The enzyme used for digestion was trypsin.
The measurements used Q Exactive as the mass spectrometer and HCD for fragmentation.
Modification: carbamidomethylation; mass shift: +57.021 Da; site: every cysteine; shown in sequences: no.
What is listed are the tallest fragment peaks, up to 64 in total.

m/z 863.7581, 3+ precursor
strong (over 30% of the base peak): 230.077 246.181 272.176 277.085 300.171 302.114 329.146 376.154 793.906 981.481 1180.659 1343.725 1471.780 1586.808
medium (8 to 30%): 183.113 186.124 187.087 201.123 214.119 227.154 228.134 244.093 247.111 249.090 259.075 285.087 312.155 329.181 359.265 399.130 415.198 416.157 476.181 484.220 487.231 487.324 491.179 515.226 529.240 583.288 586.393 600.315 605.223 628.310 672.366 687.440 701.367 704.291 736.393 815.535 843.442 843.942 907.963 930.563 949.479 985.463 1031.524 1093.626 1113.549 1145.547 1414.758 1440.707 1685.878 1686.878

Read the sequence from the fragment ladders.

The precursor ion at m/z 863.7581 carries charge 3+, so its neutral mass is 2588.252 Da.

Starting from water plus a proton (19.018), the y series reads from the C-terminus:
y2 246.181: +227.163 = a gap that could be K + V
y3 359.265: +113.084 = L/I
y4 487.324: +128.059 = Q
y5 586.393: +99.069 = V
y6 687.440: +101.047 = T
y7 815.535: +128.095 = K
y8 930.563: +115.028 = D
y9 1093.626: +163.063 = Y
y10 1180.659: +87.033 = S
y11 1343.725: +163.066 = Y
y12 1414.758: +71.033 = A
y13 1471.780: +57.022 = G
y14 1586.808: +115.028 = D
y15 1685.878: +99.070 = V
Remainder from the last y ion to MH+: 903.38 = a gap of unknown composition

b series, read from the N-terminus, beginning at a proton (1.007):
b2 300.171: +299.164 = a gap that could be L/I + W
b3 415.198: +115.027 = D
b4 529.240: +114.042 = N
b5 628.310: +99.070 = V

Across the two ladders, b 628.310 to the complement of y 1685.878: 276.08 = a gap that could be E + M(+15.99)

That gives [gap 299.164]DNV[gap 276.08]VDGAYSYDKTVQL[gap 227.163]; these steps do not settle the rest. Each L may be isoleucine.

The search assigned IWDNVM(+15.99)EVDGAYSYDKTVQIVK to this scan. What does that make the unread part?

299.164 Da is IW, whose residues add up to 299.163.
276.08 Da is M(+15.99)E, whose residues add up to 276.078.
227.163 Da is VK, whose residues add up to 227.163.
The peptide's calculated mass is 2588.247 Da.

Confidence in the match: confident
Assignments: 246.181 (y2) | 359.265 (y3) | 487.324 (y4) | 586.393 (y5) | 687.440 (y6) | 815.535 (y7) | 930.563 (y8) | 1093.626 (y9) | 1180.659 (y10) | 1343.725 (y11) | 672.366 (y11(2+)) | 1414.758 (y12) | 1471.780 (y13) | 736.393 (y13(2+)) | 1586.808 (y14) | 793.906 (y14(2+)) | 1685.878 (y15) | 843.442 (y15(2+)) | 907.963 (y16(2+)) | 981.481 (y17(2+)) | 1145.547 (y20(2+)) | 300.171 (b2) | 415.198 (b3) | 529.240 (b4) | 628.310 (b5) | 949.479 (y17-64(2+)) | 1113.549 (y20-64(2+)) | 272.176 (a2) | 600.315 (a5) | 183.113 (int TV-18) | 186.124 (int NV-28) | 201.123 (int TV) | 214.119 (int NV) | 228.134 (int VQ) | 230.077 (int DN) | 244.093 (int DGA) | 247.111 (int VM(+15.99)) | 249.090 (int M(+15.99)E-28) | 259.075 (int M(+15.99)E-18) | 277.085 (int M(+15.99)E) | 302.114 (int WD) | 329.146 (int DNV) | 329.181 (int TVQ) | 376.154 (int VM(+15.99)E) | 416.157 (int WDN) | 476.181 (int DNVM(+15.99)) | 491.179 (int M(+15.99)EVD) | 515.226 (int WDNV) | 843.942 (y15(2+) iso1) | 1686.878 (y15 iso1)